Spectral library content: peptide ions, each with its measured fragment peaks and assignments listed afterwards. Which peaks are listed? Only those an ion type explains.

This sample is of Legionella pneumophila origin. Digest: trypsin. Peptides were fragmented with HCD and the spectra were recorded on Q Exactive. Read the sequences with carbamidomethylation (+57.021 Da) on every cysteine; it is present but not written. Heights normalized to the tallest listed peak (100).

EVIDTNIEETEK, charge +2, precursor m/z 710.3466
102.055 4 a1
129.102 5 y1-18
130.086 3 y1-17
147.113 8 y1
185.165 4 internal VI-28
189.087 3 internal DT-28
199.071 2 internal DT-18
200.139 9 internal NI-28
201.123 100 a2
211.108 17 b2-18
213.160 2 internal VI
216.098 4 internal TN
217.082 7 internal DT
228.134 6 internal NI
229.118 74 b2
258.145 4 y2-18
276.155 5 y2
311.171 2 internal TNI-18
312.155 4 internal IDT-18
313.114 2 internal DTN-18
324.191 7 b3-18
329.181 3 internal TNI
330.166 6 internal IDT
331.124 4 internal DTN
342.202 3 b3
357.177 2 internal NIE
377.203 13 y3
439.218 4 b4-18
444.209 6 internal IDTN
457.229 2 b4
530.743 4 y9-18^2+
540.268 4 b5-18
587.288 3 y10-18^2+
617.277 2 y5-18
635.288 34 y5
748.372 19 y6
767.393 2 b7-18
845.387 3 y7-17
862.415 23 y7
945.454 3 y8-18
946.434 2 y8-17
963.463 34 y8
1060.479 10 y9-18
1078.490 58 y9
1173.563 3 y10-18
1191.574 36 y10
P(correct): 99%

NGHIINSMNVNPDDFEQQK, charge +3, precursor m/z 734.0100
101.072 4 immonium Q
104.053 28 immonium M
110.072 7 immonium H
120.081 9 immonium F
129.103 11 y1-18
130.087 5 y1-17
147.113 11 y1
185.092 4 internal PD-28
186.124 11 internal NV-28
199.181 6 internal II-28
212.103 4 internal NP
213.088 5 internal PD
214.119 15 internal NV
219.080 4 internal SM
227.176 5 internal II
246.091 8 internal MN
251.151 11 internal HI
258.145 8 y2-17
275.172 6 y2
291.118 7 b3-18
309.131 22 b3
328.114 10 internal PDD
328.162 4 internal NVN
333.123 5 internal NSM
359.685 4 b7-18^2+
364.235 11 internal HII
368.691 6 b7^2+
385.220 8 y3-18
386.204 7 y3-17
394.220 5 a4
403.231 11 y3
422.215 28 b4
475.183 3 internal PDDF
491.233 9 b9^2+
503.728 31 y8^2+
532.273 8 y4
535.300 26 b5
540.768 8 b10^2+
560.749 4 y9^2+
604.226 6 internal PDDFE
649.343 15 b6
679.342 12 y5
718.365 16 b7-18
732.284 6 internal PDDFEQ
736.375 33 b7
794.369 18 y6
849.406 10 b8-18
867.416 19 b8
909.397 16 y7
964.432 7 b9-17
981.459 45 b9
988.439 7 y8-18
989.429 4 y8-17
1006.450 100 y8
1063.503 3 b10-17
1080.528 10 b10
1103.466 6 y9-17
1120.493 28 y9
1194.567 4 b11
1219.562 5 y10
P(correct): 99%

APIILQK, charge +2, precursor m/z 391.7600
101.071 6 immonium Q
129.102 26 y1-18
130.086 10 y1-17
141.102 67 a2
147.113 26 y1
169.097 46 b2
183.149 63 internal PI-28
199.180 12 internal II-28
211.144 35 internal PI
227.175 19 internal II
242.150 15 internal LQ
254.186 2 a3
257.161 15 y2-18
258.145 20 y2-17
275.171 27 y2
282.181 11 b3
324.228 19 internal PII
340.259 4 internal IIL
347.729 4 y6-17^2+
355.234 9 internal ILQ
356.241 100 y6^2+
367.270 2 a4
388.255 46 y3
395.265 6 b4
437.312 10 internal PIIL
468.318 3 internal IILQ
484.313 3 y4-17
501.339 96 y4
508.349 2 b5
565.371 4 internal PIILQ
597.397 2 y5-17
614.423 77 y5
711.476 25 y6
P(correct): 99%

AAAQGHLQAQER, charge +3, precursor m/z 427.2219
101.072 7 immonium Q
110.072 17 immonium H
115.087 100 a2
143.082 71 b2
158.093 2 y1-17
167.093 9 internal GH-28
175.119 17 y1
195.088 17 internal GH
200.103 12 internal AQ
214.119 3 b3
223.156 3 internal HL-28
251.151 4 internal HL
257.125 1 internal AQG
271.141 1 internal AAQ
287.135 1 y2-17
304.162 6 y2
308.172 5 internal GHL
323.147 3 internal QGH
394.184 9 internal AQGH
432.221 9 y3
436.231 3 internal QGHL
441.234 22 y7^2+
469.745 17 y8^2+
503.258 31 y4
524.769 17 y9-18^2+
525.262 16 y9-17^2+
533.774 9 y9^2+
560.780 3 y10-17^2+
569.293 28 y10^2+
596.300 3 y11-17^2+
604.811 7 y11^2+
613.306 3 y5-18
614.289 5 y5-17
631.317 46 y5
727.374 1 y6-17
744.401 56 y6
881.460 10 y7
938.482 32 y8
P(correct): 99%